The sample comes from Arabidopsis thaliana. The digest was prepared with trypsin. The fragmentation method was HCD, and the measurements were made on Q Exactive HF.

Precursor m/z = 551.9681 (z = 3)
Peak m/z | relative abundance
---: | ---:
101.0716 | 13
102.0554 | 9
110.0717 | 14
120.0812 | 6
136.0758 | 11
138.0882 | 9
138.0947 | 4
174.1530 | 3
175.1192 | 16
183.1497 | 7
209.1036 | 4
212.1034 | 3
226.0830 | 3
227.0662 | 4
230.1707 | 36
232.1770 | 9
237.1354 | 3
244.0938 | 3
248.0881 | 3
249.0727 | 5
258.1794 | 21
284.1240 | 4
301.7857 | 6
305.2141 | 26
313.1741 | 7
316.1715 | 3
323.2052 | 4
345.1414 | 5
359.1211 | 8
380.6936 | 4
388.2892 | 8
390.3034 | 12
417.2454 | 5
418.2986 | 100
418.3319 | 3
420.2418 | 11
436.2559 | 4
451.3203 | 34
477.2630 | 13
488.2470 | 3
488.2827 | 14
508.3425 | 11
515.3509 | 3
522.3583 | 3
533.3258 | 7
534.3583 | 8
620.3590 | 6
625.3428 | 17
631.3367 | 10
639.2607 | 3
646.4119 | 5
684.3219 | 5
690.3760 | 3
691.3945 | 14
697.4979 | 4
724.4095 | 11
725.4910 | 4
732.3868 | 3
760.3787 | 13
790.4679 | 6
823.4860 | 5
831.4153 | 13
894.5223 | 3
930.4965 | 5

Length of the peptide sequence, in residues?
It contains 13 residues.

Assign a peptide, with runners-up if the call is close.
(tmtpro)-DGPGEAVVHALER - 0.99

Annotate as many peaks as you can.
whole tag: 305.2141
y5: 625.3428
y1: 175.1192
y4: 488.2827
imm. H: 110.0717
b6: 831.4153
b5: 760.3787
b2: 477.2630
b1: 420.2418
y6: 724.4095
b4: 631.3367
imm. E: 102.0554
y5^2+: 313.1741
y7: 823.4860
y3: 417.2454
int. PGE: 284.1240
a5: 732.3868
y8: 894.5223
int. GPG: 212.1034

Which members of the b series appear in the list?
b1, b2, b4, b5 and b6.

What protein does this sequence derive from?
DnaJ homolog subfamily C GRV2 (GRV2, F4IVL6), residues 2175 to 2187; it is shared, with other genes numbering 4.